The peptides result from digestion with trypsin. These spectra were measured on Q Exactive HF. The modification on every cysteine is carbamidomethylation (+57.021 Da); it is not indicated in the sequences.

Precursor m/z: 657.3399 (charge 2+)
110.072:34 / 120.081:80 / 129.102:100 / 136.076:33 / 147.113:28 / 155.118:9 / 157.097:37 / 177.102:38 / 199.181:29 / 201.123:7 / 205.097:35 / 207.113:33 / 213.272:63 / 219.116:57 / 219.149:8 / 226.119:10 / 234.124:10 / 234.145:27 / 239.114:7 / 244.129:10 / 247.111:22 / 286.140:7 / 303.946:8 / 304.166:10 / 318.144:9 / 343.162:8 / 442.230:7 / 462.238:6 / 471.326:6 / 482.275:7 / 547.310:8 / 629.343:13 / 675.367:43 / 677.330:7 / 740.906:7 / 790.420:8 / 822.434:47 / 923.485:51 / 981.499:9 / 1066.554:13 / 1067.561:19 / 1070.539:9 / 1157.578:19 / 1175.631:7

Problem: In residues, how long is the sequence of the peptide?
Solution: Residues: 13.

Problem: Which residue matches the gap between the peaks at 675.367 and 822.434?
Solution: The interval measures 147.067 and matches phenylalanine (F), residue mass 147.068.

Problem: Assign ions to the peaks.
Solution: 147.113 -> y1 +K, 234.145 -> y2 +S, 547.310 -> y5 +DVV, 675.367 -> y7 +GA, 822.434 -> y8 +F, 923.485 -> y9 +T, 1157.578 -> y11 +SF, 157.097 -> b2 +GV, 244.129 -> b3 +S, 226.119 -> b3-H2O, 129.102 -> a2, 177.102 -> internal FG-CO, 205.097 -> internal FG, 286.140 -> internal ADV, 343.162 -> internal GADV, 120.081 -> imm(F)

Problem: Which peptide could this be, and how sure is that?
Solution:
1. GVSFTFGADVVSK 99%

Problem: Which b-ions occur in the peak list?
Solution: b2 and b3.

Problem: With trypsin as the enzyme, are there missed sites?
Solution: No, none.